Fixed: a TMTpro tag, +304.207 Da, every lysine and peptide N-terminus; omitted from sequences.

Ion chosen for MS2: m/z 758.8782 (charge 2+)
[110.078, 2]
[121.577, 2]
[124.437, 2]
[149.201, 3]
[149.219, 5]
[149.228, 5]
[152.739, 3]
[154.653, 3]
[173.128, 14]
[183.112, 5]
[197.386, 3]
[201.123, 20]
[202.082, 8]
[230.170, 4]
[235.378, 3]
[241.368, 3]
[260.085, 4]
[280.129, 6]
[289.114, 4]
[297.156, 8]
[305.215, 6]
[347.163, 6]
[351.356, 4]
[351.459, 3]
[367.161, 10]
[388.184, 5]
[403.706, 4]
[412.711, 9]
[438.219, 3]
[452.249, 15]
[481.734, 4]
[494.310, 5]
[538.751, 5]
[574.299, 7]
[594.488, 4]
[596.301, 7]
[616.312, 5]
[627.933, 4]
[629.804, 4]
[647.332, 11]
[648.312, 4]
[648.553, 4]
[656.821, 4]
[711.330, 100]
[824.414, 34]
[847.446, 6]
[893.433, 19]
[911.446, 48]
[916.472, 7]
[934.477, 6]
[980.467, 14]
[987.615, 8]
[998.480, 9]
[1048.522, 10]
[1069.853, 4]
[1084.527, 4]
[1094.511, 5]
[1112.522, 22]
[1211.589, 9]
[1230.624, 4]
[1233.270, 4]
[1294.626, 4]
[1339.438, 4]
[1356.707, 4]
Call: M[Oxidation]SGDLSSNVTVS, 0.99
Modifications: oxidation on M1
Molecular formula: C55[13C]7H106N14[15N]2O25S
Calculated monoisotopic mass: 1515.7411 Da
Error: +0.5 ppm
Species: Homo sapiens
Measured neutral mass: 1515.742 Da
Stretches of unproven order: S2-G3, T10-S12
Peak annotations:
ion	m/z
b4	711.330
b6	911.446
b5	824.414
b8	1112.522
int(LS)	201.123
b6-18	893.433
b1	452.249
b7-18	980.467
int(LS-28)	173.128
b4-64	647.332
b8-64	1048.522
b7	998.480
b9	1211.589
int(SN)	202.082
b3	596.301
b7-64	934.477
b6-64	847.446
tag ion	305.215
b8-18	1094.511
int(LS-18)	183.112
int(SSNV)	388.184
a8	1084.527
b10-18	1294.626
int(SGD)	260.085
int(SSN)	289.114

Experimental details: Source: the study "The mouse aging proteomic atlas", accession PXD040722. Derived from Mus musculus. Experimental condition: strain: C57BL/6J; genotype: wild type; mixed in run: ages 6, 15, 24 and 30 months. The protease here was trypsin. Which instrument? Orbitrap Fusion Lumos.